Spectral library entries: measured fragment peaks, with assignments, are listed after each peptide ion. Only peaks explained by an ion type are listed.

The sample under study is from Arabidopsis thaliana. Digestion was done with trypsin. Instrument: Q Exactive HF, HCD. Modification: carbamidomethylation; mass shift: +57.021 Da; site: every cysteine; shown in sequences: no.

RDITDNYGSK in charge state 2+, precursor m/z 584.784
112.087 / 254 "immonium R-NH3" | 129.102 / 964 "y1-H2O+" | 130.087 / 561 "y1-NH3+" | 136.076 / 1000 "immonium Y"
147.113 / 475 "y1+" | 234.144 / 387 "y2+" | 272.136 / 223 "b2+" | 291.166 / 501 "y3+"
454.230 / 132 "y4+" | 568.270 / 319 "y5+" | 575.779 / 232 "precursor-H2O++" | 576.271 / 280 "precursor-NH3++"
601.297 / 695 "b5+" | 715.331 / 718 "b6+" | 850.400 / 264 "a7+" | 878.392 / 165 "b7+"
935.419 / 281 "b8+" | 1022.443 / 181 "b9+"
Probability: 0.99

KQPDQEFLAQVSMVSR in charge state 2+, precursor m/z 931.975
101.071 / 298 "immonium Q" | 175.119 / 148 "y1+" | 213.087 / 201 "int(PD)" | 239.150 / 989 "b2-H2O+"
240.133 / 872 "b2-NH3+" | 244.093 / 87 "int(DQ)" | 257.160 / 459 "b2+" | 258.108 / 86 "int(QE)"
262.151 / 204 "y2+" | 341.145 / 444 "int(QPD)" | 361.220 / 130 "y3+" | 373.136 / 85 "int(DQE)"
469.241 / 131 "b4+" | 470.186 / 344 "int(PDQE)" | 492.262 / 97 "y4+" | 579.291 / 433 "y5+"
617.256 / 215 "int(PDQEF)" | 678.360 / 293 "y6+" | 730.338 / 92 "int(PDQEFL)" | 803.899 / 201 "y14++"
806.418 / 412 "y7+" | 858.921 / 344 "y15-H2O++" | 877.455 / 813 "y8+" | 990.538 / 538 "y9+"
1137.609 / 533 "y10+" | 1266.649 / 251 "y11+" | 1377.687 / 78 "y12-NH3+" | 1394.708 / 242 "y12+"
1509.732 / 79 "y13+" | 1606.790 / 1000 "y14+"
Probability: 0.99

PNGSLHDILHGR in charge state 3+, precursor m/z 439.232
110.071 / 1000 "immonium H" | 175.118 / 275 "y1+" | 184.108 / 94 "a2+" | 185.102 / 82 "y3++"
212.102 / 223 "b2+" | 232.140 / 252 "y2+" | 241.092 / 138 "int(NGS-H2O)" | 259.103 / 85 "int(NGS)"
352.167 / 73 "y3-NH3+" | 352.653 / 76 "b7-NH3++" | 361.165 / 236 "b7++" | 366.178 / 77 "int(LHD)"
424.229 / 385 "y7++" | 482.283 / 418 "y4+" | 595.367 / 393 "y5+" | 601.303 / 100 "y11-NH3++"
609.818 / 79 "y11++" | 710.392 / 571 "y6+" | 847.452 / 209 "y7+"
Probability: 0.99